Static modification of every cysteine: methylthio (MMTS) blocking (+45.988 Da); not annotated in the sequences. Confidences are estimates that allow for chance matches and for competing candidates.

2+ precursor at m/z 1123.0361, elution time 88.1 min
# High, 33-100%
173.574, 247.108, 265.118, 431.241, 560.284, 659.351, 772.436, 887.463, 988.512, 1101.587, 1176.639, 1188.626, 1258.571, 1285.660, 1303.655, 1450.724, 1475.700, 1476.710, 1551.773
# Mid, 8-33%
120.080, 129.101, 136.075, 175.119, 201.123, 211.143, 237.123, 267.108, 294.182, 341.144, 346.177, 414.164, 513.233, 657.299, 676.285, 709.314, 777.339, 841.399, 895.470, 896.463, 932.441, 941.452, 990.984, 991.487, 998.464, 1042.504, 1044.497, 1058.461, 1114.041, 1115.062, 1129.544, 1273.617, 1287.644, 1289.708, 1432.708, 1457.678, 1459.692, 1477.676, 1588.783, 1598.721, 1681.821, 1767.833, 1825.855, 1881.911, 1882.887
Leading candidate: YTVGGSETFDSLTDLVEHFK - 99%
Molecular formula: C101H149N23O35
Precursor error: -0.4 ppm
Matched intensity: 56%
Bond coverage: 15 of 19
Protein match: Tyrosine-protein phosphatase non-receptor type 6 (Ptpn6, P29351)
Protein positions: 176-195
Precursor neutral mass: 2244.058 Da
Stretches of unproven order: Y1-T2, S6-E7, F19-K20
Identified fragments: 120.080 = Imm-F, 129.101 = y1-H2O, 136.075 = Imm-Y, 201.123 = TV internal, 237.123 = a2, 247.108 = b2-H2O, 265.118 = b2, 267.108 = EH internal, 294.182 = y2, 346.177 = b3-H2O, 431.241 = y3, 560.284 = y4, 659.351 = y5, 772.436 = y6, 777.339 = b8-H2O, 887.463 = y7, 932.441 = y17-H2O++, 941.452 = y17++, 988.512 = y8, 990.984 = y18++, 991.487 = y18++ isotope, 1101.587 = y9, 1114.041 = prec-H2O++, 1188.626 = y10, 1303.655 = y11, 1432.708 = y12-H2O, 1450.724 = y12, 1551.773 = y13, 1767.833 = y15

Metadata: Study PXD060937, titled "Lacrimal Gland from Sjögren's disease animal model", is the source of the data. Species of origin: Mus musculus. Cleavage enzyme: trypsin. These are HCD spectra acquired on Orbitrap Fusion ETD.